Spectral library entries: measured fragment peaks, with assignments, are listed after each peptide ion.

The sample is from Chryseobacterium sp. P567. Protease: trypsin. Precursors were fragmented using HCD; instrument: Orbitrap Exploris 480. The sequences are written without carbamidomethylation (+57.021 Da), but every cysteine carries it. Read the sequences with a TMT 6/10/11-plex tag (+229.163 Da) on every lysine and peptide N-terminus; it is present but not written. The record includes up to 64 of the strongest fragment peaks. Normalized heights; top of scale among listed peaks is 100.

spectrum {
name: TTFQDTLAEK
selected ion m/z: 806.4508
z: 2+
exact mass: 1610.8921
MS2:
161.6434   3
173.1492   6
175.1559   8
176.1594   12
188.1595   7
202.0774   27
230.1699   100 [cleaved tag]
287.1911   6
303.2228   15 [a1]
331.2177   32 [b1]
344.2127   10
376.2755   52 [y1]
388.2401   6
404.2701   5 [a2]
414.2553   4 [b2-H2O]
415.2855   4
432.2653   24 [b2]
443.2819   5
463.3079   4
505.3176   25 [y2]
535.3061   3
551.3392   12 [a3]
561.3205   3 [b3-H2O]
576.3549   39 [y3]
579.3333   19 [b3]
610.3755   9
644.3562   5
679.3952   7 [a4]
689.4389   19 [y4]
707.3915   19 [b4]
725.3994   6
775.4340   4
784.4386   22
788.4403   5
790.4855   54 [y5]
797.4454   32 [precursor-H2O(2+)]
822.4175   67 [b5]
879.4420   4
887.4944   4 [y6-H2O]
895.4704   5 [a6]
905.5191   20 [y6]
923.4656   26 [b6]
992.5286   3
1001.5050   5
1002.5132   6
1008.5560   6 [a7]
1016.5446   6 [y7-NH3]
1018.5367   4 [b7-H2O]
1033.5706   18 [y7]
1036.5480   25 [b7]
1107.5864   23 [b8]
1169.6058   5
1180.6394   20 [y8]
1236.6296   23 [b9]
1254.6403   8
1281.6865   22 [y9]
1382.7338   19
1410.7491   5
1435.7572   5
1436.7582   12
1439.7662   5
1453.7699   39
1454.7708   85
1457.7759   27
}
Certainty: 99%